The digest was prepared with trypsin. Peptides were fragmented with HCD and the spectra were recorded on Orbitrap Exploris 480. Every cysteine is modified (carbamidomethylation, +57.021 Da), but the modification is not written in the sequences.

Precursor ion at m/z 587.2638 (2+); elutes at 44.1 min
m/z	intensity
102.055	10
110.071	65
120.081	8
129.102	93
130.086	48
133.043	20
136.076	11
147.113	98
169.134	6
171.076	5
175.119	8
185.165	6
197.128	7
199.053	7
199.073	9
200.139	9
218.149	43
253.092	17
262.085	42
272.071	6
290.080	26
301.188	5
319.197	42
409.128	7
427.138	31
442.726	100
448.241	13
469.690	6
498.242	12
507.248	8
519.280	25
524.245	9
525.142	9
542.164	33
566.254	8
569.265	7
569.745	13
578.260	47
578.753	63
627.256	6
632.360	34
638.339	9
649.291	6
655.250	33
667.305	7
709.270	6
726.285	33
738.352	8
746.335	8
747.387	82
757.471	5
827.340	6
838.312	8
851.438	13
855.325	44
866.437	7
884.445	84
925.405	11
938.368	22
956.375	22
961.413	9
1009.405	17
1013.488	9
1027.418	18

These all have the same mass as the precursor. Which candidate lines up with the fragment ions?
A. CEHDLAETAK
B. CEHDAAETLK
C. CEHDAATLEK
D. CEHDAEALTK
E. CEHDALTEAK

Option A, CEHDLAETAK. b and y ions matched to peaks: 19 for A, 11 for B, 11 for C, 11 for D and 16 for E.

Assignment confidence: high
Peaks accounted for: 147.113 y1 +K, 218.149 y2 +A, 319.197 y3 +T, 448.241 y4 +E, 519.280 y5 +A, 632.360 y6 +L, 747.387 y7 +D, 884.445 y8 +H, 442.726 y8^2, 1013.488 y9 +E, 507.248 y9^2, 290.080 b2 +CE, 427.138 b3 +H, 542.164 b4 +D, 655.250 b5 +L, 726.285 b6 +A, 855.325 b7 +E, 956.375 b8 +T, 1027.418 b9 +A, 129.102 y1-H2O, 130.086 y1-NH3, 200.139 y2-H2O, 301.188 y3-H2O, 866.437 y8-H2O, 498.242 y9-H2O^2, 272.071 b2-H2O, 409.128 b3-H2O, 938.368 b8-H2O, 469.690 b8-H2O^2, 1009.405 b9-H2O, 133.043 a1, 262.085 a2, 627.256 a5, 578.260 p-H2O^2, 578.753 p-NH3^2, 253.092 int(HD), 102.055 imm E, 110.071 imm H